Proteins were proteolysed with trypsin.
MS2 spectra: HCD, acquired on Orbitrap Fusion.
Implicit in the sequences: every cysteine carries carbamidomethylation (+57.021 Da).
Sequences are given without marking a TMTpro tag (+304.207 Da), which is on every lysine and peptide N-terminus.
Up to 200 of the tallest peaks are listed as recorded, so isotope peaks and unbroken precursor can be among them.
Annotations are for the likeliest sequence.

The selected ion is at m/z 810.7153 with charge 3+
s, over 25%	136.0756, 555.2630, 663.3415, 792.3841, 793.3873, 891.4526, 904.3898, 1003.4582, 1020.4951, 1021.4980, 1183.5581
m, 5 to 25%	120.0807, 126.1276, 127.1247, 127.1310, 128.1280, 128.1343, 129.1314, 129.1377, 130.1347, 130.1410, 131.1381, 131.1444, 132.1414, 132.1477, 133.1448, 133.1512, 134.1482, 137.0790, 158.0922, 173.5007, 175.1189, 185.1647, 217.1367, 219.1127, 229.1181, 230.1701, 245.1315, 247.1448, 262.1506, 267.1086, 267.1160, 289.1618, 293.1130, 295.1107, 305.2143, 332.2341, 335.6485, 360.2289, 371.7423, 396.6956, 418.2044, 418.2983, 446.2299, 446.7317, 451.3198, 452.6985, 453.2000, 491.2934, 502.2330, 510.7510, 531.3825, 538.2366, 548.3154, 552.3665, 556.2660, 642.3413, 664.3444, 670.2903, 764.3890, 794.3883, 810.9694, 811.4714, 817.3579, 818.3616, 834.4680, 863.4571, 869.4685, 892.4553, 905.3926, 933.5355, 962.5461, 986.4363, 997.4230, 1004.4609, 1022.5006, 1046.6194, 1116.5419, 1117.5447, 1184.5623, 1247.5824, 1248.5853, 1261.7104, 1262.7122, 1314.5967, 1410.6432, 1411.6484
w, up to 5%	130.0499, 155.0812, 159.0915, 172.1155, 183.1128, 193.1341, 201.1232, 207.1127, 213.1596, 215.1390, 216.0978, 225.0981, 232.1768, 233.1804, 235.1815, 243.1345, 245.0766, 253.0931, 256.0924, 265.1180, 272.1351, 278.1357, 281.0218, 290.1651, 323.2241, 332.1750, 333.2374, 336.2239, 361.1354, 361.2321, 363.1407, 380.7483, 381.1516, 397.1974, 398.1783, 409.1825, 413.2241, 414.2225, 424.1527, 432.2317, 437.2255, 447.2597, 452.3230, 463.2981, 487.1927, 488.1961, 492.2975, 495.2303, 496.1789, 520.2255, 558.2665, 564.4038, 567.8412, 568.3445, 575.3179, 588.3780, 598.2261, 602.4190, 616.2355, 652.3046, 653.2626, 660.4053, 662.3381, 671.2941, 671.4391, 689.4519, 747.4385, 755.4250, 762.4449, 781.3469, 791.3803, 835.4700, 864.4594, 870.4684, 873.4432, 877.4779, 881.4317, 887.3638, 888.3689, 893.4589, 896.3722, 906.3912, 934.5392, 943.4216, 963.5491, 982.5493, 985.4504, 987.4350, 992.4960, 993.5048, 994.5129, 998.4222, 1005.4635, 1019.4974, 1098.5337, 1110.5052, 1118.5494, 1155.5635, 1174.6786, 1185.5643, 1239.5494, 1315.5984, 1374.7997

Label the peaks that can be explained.
y1 +R (175.1189) | y2 +N (289.1618) | y3 +E (418.2044) | y4 +H (555.2630) | y4²⁺ (278.1357) | y5 +D (670.2903) | y5²⁺ (335.6485) | y6 +F (817.3579) | y6²⁺ (409.1825) | y7 +S (904.3898) | y7²⁺ (452.6985) | y8 +V (1003.4582) | y8²⁺ (502.2330) | y9 +L (1116.5419) | y10 +M (1247.5824) | y11 +Y (1410.6432) | b1 +W (491.2934) | b2 +G (548.3154) | b3 +D (663.3415) | b4 +E (792.3841) | b5 +V (891.4526) | b6 +E (1020.4951) | b7 +Y (1183.5581) | b8 +M (1314.5967) | y1-NH3 (158.0922) | y2-NH3 (272.1351) | y4-NH3 (538.2366) | y5-NH3 (653.2626) | y7-NH3 (887.3638) | y8-H2O (985.4504) | y8-NH3 (986.4363) | y9-H2O (1098.5337) | b5-H2O (873.4432) | a1 (463.2981) | a4 (764.3890) | a5 (863.4571) | a6 (992.4960) | a7 (1155.5635) | LV-CO internal (185.1647) | EV-CO internal (201.1232) | LV internal (213.1596) | ML-CO internal (217.1367) | DH-CO internal (225.0981) | EV internal (229.1181) | DE internal (245.0766) | ML internal (245.1315) | DH internal (253.0931) | EY-CO internal (265.1180) | HE internal (267.1086) | YM-CO internal (267.1160) | EY internal (293.1130) | YM internal (295.1107) | HEN-H2O internal (363.1407) | HEN internal (381.1516) | EYM internal (424.1527) | LVSF internal (447.2597) | SFDH internal (487.1927) | DHEN internal (496.1789) | F immonium (120.0807) | Y immonium (136.0756) | W immonium (159.0915) | cleaved tag (305.2143) | reporter (126.1276) | reporter (127.1247) | reporter (127.1310) | reporter (128.1280) | reporter (128.1343) | reporter (129.1314) | reporter (129.1377) | reporter (130.1347) | reporter (130.1410) | reporter (131.1381) | reporter (131.1444) | reporter (132.1414) | reporter (132.1477) | reporter (133.1448) | reporter (133.1512) | reporter (134.1482) | Y immonium isotope (137.0790) | y2 isotope (290.1651) | y7²⁺ isotope (453.2000) | SFDH internal isotope (488.1961) | b1 isotope (492.2975) | y4 isotope (556.2660) | b3 isotope (664.3444) | y5 isotope (671.2941) | b4 isotope (793.3873) | b4 2nd isotope (794.3883) | y6 isotope (818.3616) | a5 isotope (864.4594) | y7-NH3 isotope (888.3689) | b5 isotope (892.4553) | b5 2nd isotope (893.4589) | y7 isotope (905.3926) | y7 2nd isotope (906.3912) | y8-NH3 isotope (987.4350) | a6 isotope (993.5048) | a6 2nd isotope (994.5129) | y8 isotope (1004.4609) | y8 2nd isotope (1005.4635) | b6 isotope (1021.4980) | b6 2nd isotope (1022.5006) | y9 isotope (1117.5447) | y9 2nd isotope (1118.5494) | b7 isotope (1184.5623) | b7 2nd isotope (1185.5643) | y10 isotope (1248.5853) | b8 isotope (1315.5984) | y11 isotope (1411.6484)

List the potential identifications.
1. WGDEVEYMLVSFDHENR (0.99)

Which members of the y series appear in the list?
y1, y2, y3, y4, y5, y6, y7, y8, y9, y10 and y11.

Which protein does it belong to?
Glutamate--cysteine ligase catalytic subunit (Gclc, P19468), residues 47 to 63.